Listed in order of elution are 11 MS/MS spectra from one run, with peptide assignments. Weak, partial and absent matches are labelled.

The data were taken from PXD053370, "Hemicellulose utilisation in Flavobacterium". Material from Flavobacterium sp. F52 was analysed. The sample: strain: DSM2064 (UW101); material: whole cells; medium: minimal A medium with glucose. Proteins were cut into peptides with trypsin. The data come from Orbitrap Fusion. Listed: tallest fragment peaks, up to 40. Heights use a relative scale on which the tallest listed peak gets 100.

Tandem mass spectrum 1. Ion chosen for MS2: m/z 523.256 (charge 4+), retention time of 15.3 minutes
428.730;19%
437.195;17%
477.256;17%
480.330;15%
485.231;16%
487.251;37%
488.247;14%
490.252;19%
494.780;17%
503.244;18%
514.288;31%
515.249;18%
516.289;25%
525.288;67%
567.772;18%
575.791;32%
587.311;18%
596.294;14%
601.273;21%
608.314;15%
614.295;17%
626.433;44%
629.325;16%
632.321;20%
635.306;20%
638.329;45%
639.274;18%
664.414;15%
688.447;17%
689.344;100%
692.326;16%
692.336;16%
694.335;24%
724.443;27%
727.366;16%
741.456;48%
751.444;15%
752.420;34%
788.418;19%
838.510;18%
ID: NAM[+15.9949]KESHPDKFVGDEAGLK via the M+1 peak 90%
Explained peaks:
m/z 632.321: y6
m/z 689.344: y7
m/z 788.418: y8
m/z 638.329: y12^2+
m/z 635.306: y17^3+
m/z 629.325: y12-18^2+
m/z 488.247: int PDKF
m/z 587.311: int PDKFV

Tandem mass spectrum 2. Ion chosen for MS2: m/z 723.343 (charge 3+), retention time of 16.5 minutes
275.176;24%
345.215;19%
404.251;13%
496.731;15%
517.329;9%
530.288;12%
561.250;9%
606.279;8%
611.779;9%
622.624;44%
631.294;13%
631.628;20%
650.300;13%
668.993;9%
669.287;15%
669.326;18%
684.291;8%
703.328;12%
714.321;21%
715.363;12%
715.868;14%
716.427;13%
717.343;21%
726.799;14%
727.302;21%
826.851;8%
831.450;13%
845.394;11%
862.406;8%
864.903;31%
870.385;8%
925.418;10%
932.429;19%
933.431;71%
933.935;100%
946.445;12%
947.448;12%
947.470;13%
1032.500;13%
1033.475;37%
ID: [+26.0157]-YLHSQAHEETDDAQIEKK 65%
Explained peaks:
m/z 404.251: y3
m/z 517.329: y4
m/z 716.427: y6
m/z 831.450: y7
m/z 864.903: y15^2+
m/z 933.431: y16^2+
m/z 622.624: y16^3+
m/z 496.731: b8^2+
m/z 561.250: b9^2+
m/z 611.779: b10^2+
m/z 669.287: b11^2+
m/z 726.799: b12^2+
m/z 845.394: b7-18
m/z 275.176: a2
m/z 717.343: prec-18^3+
m/z 727.302: b12^2+ isotope
m/z 933.935: y16^2+ isotope

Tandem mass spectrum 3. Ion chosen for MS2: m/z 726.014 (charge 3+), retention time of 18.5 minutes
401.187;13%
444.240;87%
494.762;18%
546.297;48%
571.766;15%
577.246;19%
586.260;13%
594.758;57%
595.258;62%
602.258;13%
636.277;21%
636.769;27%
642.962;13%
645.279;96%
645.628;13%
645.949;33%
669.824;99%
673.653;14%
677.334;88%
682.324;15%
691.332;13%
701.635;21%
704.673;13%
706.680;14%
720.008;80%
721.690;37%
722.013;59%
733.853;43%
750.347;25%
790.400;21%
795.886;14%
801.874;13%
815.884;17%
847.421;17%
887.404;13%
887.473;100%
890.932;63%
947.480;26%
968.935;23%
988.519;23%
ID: GTDANKGDKEGN[+0.9840]TPLMAAASAR 55%
Explained peaks:
m/z 546.297: y6
m/z 677.334: y7
m/z 887.473: y9
m/z 444.240: y9^2+
m/z 988.519: y10
m/z 494.762: y10^2+
m/z 594.758: b12^2+
m/z 645.279: b13^2+
m/z 750.347: b15^2+
m/z 636.277: b13-18^2+
m/z 636.769: b13-17^2+
m/z 720.008: prec-18^3+
m/z 595.258: b12^2+ isotope

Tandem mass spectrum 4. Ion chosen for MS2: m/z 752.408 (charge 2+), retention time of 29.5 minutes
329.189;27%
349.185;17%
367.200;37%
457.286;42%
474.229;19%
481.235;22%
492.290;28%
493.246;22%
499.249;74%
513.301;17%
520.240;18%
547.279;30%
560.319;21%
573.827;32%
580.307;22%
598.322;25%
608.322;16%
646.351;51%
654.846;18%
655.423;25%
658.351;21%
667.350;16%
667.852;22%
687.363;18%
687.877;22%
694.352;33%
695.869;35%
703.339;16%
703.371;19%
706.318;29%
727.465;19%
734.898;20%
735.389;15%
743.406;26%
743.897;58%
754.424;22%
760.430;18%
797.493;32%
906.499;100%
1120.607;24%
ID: unassigned

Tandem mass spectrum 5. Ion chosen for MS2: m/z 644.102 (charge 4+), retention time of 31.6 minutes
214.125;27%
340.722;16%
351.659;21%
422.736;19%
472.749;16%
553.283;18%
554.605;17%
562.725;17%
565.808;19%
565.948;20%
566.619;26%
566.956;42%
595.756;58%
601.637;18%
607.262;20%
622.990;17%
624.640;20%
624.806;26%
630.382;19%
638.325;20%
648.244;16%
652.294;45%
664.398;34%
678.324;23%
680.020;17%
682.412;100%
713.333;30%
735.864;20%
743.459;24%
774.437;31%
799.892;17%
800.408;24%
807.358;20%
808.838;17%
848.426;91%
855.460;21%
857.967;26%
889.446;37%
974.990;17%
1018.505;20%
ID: TPLIISGPVPQGDRHEFN[+0.9840]ELKPK 40%
Explained peaks:
m/z 735.864: y12^2+
m/z 799.892: y13^2+
m/z 848.426: y14^2+
m/z 565.948: y14^3+
m/z 974.990: y17^2+
m/z 1018.505: y18^2+
m/z 682.412: b7
m/z 889.446: y15-17^2+
m/z 664.398: b7-18

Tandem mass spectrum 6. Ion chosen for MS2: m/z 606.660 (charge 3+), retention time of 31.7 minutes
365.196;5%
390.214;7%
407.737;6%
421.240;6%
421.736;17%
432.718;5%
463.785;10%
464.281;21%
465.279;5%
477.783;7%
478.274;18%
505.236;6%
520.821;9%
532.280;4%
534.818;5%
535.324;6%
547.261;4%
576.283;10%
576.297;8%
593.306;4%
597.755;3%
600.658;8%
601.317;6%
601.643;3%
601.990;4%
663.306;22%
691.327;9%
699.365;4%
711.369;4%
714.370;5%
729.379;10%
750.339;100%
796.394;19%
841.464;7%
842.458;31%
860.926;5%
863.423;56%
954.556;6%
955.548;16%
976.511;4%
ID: KKELN[+0.9840]DLLLSSADGWK 90%
Explained peaks:
m/z 390.214: y3
m/z 505.236: y4
m/z 576.283: y5
m/z 663.306: y6
m/z 750.339: y7
m/z 863.423: y8
m/z 976.511: y9
m/z 729.379: b6
m/z 365.196: b6^2+
m/z 842.458: b7
m/z 421.736: b7^2+
m/z 955.548: b8
m/z 478.274: b8^2+
m/z 534.818: b9^2+
m/z 711.369: b6-18
m/z 600.658: prec-18^3+
m/z 535.324: b9^2+ isotope

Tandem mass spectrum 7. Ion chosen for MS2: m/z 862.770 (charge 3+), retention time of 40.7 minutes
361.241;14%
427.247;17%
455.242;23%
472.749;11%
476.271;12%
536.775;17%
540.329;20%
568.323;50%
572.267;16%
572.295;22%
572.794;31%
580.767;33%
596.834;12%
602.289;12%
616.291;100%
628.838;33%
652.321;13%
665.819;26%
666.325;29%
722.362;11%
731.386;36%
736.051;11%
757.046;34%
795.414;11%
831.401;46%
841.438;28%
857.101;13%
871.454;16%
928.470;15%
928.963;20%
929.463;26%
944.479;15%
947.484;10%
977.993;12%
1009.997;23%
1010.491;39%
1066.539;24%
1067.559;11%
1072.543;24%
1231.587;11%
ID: GFLHLYN[+0.9840]GQEAVLAGALHAM[+15.9949]DLTK 70%; or GFLHLYNGQ[+0.9840]EAVLAGALHAM[+15.9949]DLTK 10%
Same sequence; the site is what is uncertain.
Explained peaks for the first candidate:
m/z 361.241: y3
m/z 476.271: y4
m/z 831.401: y7
m/z 944.479: y8
m/z 472.749: y8^2+
m/z 1072.543: y10
m/z 536.775: y10^2+
m/z 572.295: y11^2+
m/z 628.838: y12^2+
m/z 928.470: y18^2+
m/z 1009.997: y19^2+
m/z 1066.539: y20^2+
m/z 757.046: y21^3+
m/z 455.242: b4
m/z 568.323: b5
m/z 731.386: b6
m/z 580.767: b10^2+
m/z 1231.587: b11
m/z 616.291: b11^2+
m/z 665.819: b12^2+
m/z 722.362: b13^2+
m/z 596.834: y12-64^2+
m/z 977.993: y19-64^2+
m/z 427.247: a4
m/z 540.329: a5
m/z 841.438: prec-64^3+
m/z 857.101: prec-17^3+
m/z 666.325: b12^2+ isotope
m/z 1010.491: y19^2+ isotope

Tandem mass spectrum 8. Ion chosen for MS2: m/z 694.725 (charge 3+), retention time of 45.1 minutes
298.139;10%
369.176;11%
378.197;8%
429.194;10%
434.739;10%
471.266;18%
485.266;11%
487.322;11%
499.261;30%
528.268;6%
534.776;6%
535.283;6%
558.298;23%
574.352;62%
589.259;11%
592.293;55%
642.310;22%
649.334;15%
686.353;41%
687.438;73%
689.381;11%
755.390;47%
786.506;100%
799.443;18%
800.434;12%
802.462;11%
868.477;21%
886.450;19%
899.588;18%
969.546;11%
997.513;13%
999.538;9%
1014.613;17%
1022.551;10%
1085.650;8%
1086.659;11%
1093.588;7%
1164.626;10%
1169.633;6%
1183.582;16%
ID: [+26.0157]-TAKGEEILEADIVLSAVGIK 50%
Explained peaks:
m/z 487.322: y5
m/z 574.352: y6
m/z 687.438: y7
m/z 786.506: y8
m/z 899.588: y9
m/z 1014.613: y10
m/z 1085.650: y11
m/z 642.310: b6
m/z 755.390: b7
m/z 378.197: b7^2+
m/z 868.477: b8
m/z 434.739: b8^2+
m/z 997.513: b9
m/z 499.261: b9^2+
m/z 534.776: b10^2+
m/z 1183.582: b11
m/z 592.293: b11^2+
m/z 969.546: y19-17^2+
m/z 429.194: int GEEI
m/z 535.283: b10^2+ isotope

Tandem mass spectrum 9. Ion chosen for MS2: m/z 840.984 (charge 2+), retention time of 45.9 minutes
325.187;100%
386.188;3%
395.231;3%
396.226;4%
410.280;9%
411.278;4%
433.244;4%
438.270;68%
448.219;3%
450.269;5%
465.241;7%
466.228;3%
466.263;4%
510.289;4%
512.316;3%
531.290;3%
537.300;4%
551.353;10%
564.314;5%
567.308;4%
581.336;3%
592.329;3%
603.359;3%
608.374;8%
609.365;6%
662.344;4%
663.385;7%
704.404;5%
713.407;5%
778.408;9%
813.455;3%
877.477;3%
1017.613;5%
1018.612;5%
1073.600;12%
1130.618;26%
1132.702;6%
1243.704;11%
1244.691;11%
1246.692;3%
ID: [+26.0157]-VAQIIGPVVDVVFNGK 90%
Explained peaks:
m/z 465.241: y4
m/z 564.314: y5
m/z 663.385: y6
m/z 778.408: y7
m/z 877.477: y8
m/z 1073.600: y10
m/z 537.300: y10^2+
m/z 1130.618: y11
m/z 1243.704: y12
m/z 325.187: b3
m/z 438.270: b4
m/z 551.353: b5
m/z 608.374: b6
m/z 448.219: y4-17
m/z 510.289: int PVVDV

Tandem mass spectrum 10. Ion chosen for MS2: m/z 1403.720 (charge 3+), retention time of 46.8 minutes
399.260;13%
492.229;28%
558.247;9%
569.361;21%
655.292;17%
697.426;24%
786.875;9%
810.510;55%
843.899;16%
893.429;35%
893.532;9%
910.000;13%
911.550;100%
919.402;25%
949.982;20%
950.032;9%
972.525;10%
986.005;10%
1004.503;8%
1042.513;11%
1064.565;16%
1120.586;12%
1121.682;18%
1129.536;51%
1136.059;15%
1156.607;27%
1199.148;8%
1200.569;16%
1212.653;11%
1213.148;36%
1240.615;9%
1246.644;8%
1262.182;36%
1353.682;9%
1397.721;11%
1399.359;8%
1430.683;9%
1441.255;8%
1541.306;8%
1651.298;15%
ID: VVVTGLGALTPIGNNIQEYWNALVN[+0.9840]GVSGAAPITYYDTEK 75%; or VVVTGLGALTPIGNNIQEYWNALVNGVSGAAPITYYDTEK via the M+1 peak 5%
A deamidated peptide is hard to tell from a heavier isotope of the unmodified one.
Explained peaks for the first candidate:
m/z 492.229: y4
m/z 655.292: y5
m/z 919.402: y7
m/z 1129.536: y9
m/z 1200.569: y10
m/z 843.899: y16^2+
m/z 893.429: y17^2+
m/z 949.982: y18^2+
m/z 1042.513: y20^2+
m/z 399.260: b4
m/z 569.361: b6
m/z 697.426: b8
m/z 810.510: b9
m/z 911.550: b10
m/z 1121.682: b12
m/z 893.532: b10-18
m/z 1397.721: prec-18^3+

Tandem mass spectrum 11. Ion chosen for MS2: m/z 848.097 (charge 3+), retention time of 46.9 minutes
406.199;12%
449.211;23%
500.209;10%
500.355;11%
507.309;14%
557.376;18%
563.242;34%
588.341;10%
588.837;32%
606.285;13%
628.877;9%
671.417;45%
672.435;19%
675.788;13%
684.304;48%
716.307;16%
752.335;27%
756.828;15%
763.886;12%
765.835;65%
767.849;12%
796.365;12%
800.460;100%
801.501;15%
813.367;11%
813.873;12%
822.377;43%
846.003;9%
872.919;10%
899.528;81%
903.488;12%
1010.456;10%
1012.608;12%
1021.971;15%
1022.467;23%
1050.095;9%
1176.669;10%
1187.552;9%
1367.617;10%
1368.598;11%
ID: STNHQN[+0.9840]LVDDIEYLVENGIIVR 40%; or STN[+0.9840]HQNLVDDIEYLVENGIIVR 40%; or STNHQ[+0.9840]NLVDDIEYLVENGIIVR 5%
Same sequence; the site is what is uncertain.
Explained peaks for the first candidate:
m/z 500.355: y4
m/z 557.376: y5
m/z 671.417: y6
m/z 800.460: y7
m/z 899.528: y8
m/z 1012.608: y9
m/z 588.341: y10^2+
m/z 796.365: b7
m/z 1010.456: b9
m/z 563.242: b10^2+
m/z 1367.617: b12
m/z 684.304: b12^2+
m/z 765.835: b13^2+
m/z 822.377: b14^2+
m/z 1021.971: b18^2+
m/z 675.788: b12-17^2+
m/z 756.828: b13-18^2+
m/z 813.367: b14-18^2+
m/z 813.873: b14-17^2+
m/z 406.199: int IEY
m/z 1022.467: b18^2+ isotope